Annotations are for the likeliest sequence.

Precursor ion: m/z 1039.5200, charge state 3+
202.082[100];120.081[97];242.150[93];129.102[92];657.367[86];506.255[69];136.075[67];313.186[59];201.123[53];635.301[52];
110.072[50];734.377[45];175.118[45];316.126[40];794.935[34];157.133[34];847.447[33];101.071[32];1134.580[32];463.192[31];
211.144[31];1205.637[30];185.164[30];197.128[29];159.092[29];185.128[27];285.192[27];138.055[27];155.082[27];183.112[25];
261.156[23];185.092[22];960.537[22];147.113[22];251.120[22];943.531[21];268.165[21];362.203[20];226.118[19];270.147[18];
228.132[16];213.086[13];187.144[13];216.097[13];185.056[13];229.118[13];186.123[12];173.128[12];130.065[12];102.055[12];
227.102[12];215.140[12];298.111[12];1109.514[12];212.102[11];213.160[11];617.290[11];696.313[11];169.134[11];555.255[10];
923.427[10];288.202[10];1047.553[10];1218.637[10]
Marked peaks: {"202.082": "b2", "120.081": "immonium F", "129.102": "y1-H2O", "506.255": "y6", "635.301": "y7", "110.072": "immonium H", "734.377": "y8", "316.126": "b3", "847.447": "y9", "101.071": "immonium Q", "463.192": "b4", "1205.637": "y13", "261.156": "y3", "960.537": "y10", "147.113": "y1", "362.203": "y4", "216.097": "internal TGG", "185.056": "b2-NH3", "186.123": "y2-H2O", "102.055": "immonium E", "298.111": "b3-H2O", "617.290": "y7-H2O", "696.313": "internal PSNM[Oxidation]HL", "1047.553": "y11"}
Possible identities: {"NSNFPSNM[Oxidation]HLLQGDLQVASSLLVEGSTGGK": "90%"}
Precursor mass error: +4.4 ppm; Share of listed intensity explained: 44%; From protein: RNA-binding protein 15 (RBM15, Q96T37); Position in protein: 796-825; Observed mass: 3115.538 Da

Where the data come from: The sample was prepared from Homo sapiens. Sample conditions: material: fibroblast cells; treatment: interleukin 1-beta; extract: nuclear protein fraction; method: data-dependent LC-MS/MS, Q Exactive, label-free. Peptides were produced with trypsin as the protease. Fragmentation technique: HCD.